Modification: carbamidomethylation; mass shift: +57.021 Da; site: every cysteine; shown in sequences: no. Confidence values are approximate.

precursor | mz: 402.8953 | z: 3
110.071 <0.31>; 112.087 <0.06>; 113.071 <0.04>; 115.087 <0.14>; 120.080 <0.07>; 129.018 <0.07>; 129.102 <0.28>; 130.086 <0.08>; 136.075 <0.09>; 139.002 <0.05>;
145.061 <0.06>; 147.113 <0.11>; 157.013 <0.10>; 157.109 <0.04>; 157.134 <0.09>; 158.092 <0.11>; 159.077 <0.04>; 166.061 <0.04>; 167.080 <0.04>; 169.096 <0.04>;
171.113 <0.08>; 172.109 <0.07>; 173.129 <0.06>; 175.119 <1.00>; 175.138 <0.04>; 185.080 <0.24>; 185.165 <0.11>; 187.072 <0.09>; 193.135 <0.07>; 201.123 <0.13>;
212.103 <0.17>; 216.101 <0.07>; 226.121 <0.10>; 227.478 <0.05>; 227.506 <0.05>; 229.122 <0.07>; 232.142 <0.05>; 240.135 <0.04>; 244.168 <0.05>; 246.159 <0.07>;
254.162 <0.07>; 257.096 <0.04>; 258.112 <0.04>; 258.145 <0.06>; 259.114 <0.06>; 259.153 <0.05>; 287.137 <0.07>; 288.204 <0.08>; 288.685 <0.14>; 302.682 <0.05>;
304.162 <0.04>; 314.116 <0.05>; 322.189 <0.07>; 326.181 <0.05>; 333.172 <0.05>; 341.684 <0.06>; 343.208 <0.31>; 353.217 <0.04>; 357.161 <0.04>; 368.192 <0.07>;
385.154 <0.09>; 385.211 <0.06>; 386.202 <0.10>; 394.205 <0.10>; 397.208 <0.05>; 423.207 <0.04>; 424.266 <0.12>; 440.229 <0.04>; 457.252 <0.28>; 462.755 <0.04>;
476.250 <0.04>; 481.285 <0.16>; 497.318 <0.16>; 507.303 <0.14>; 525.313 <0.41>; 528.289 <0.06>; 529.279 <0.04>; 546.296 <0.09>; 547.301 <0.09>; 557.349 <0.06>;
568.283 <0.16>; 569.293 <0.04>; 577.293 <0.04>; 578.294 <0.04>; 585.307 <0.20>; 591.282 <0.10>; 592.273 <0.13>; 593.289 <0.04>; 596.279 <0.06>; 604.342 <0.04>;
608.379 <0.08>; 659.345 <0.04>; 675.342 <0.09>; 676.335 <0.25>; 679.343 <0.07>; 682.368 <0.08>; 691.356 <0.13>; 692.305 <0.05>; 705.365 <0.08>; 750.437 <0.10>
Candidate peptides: {"RPLGTPQNPAR": 0.99}
Formula: C51H87N19O15; Share of listed intensity explained: 37%; Cleavages seen: 8 of 10; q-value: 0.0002; Organism: Bos taurus; Measured neutral mass: 1205.664 Da; Residues the ladder does not order: R1-P2, L3-G4
Labelled peaks: y(1) (175.12), b(5) (525.31), y(3) (343.21), y(4) (457.25), y(5) (585.31), a(5) (497.32), y(5)-NH3 (568.28), b(5)-H2O (507.30), b(4) (424.27), y(1)-NH3 (158.09), b(7) (750.44), y(6) (682.37), y(2) (246.16), b(2) (254.16), y(3)^2 (172.11), immonium R-NH3 (112.09), y(6)^2 (341.68), y(6)-NH3^2 (333.17), y(3)-NH3 (326.18), b(6)-H2O^2 (302.68), y(4)-NH3 (440.23), y(1)-H2O (157.11)

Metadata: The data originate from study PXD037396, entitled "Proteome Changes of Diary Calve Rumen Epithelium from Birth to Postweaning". Sample from Bos taurus. Digestion of the proteins employed trypsin. The mass spectrometer used was Q Exactive HF, with HCD as the fragmentation method.